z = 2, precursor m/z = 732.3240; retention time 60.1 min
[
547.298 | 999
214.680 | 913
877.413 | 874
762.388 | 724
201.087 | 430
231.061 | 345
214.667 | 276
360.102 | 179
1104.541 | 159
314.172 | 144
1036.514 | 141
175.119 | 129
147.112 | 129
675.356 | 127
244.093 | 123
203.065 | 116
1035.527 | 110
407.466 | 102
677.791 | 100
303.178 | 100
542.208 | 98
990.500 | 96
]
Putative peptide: DDENIN[+0.9840]SQPFQR
Confidence: near certain
Precursor error: +0.7 ppm
Bonds covered: 9 of 11
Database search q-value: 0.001
Peak annotations:
| m/z | ion |
|---|---|
| 175.119 | y1 |
| 303.178 | y2 |
| 547.298 | y4 |
| 675.356 | y5 |
| 762.388 | y6 |
| 877.413 | y7 |
| 990.500 | y8 |
| 1104.541 | y9 |
| 231.061 | b2 |
| 360.102 | b3 |
| 203.065 | a2 |
| 244.093 | int EN |

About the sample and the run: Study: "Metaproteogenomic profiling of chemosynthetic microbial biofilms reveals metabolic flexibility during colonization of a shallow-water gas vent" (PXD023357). Sample details: organism: microbial mat metagenome (Epsilon- and Gammaproteobacteria); material: filamentous microbial biofilm; setting: shallow-water marine gas vent, about 3 m depth; extract: total protein, Laemmli buffer and urea, in-gel trypsin digest; method: label-free nanoLC-MS/MS, C18, Q Exactive HF, data-dependent acquisition. The proteins had been digested by trypsin.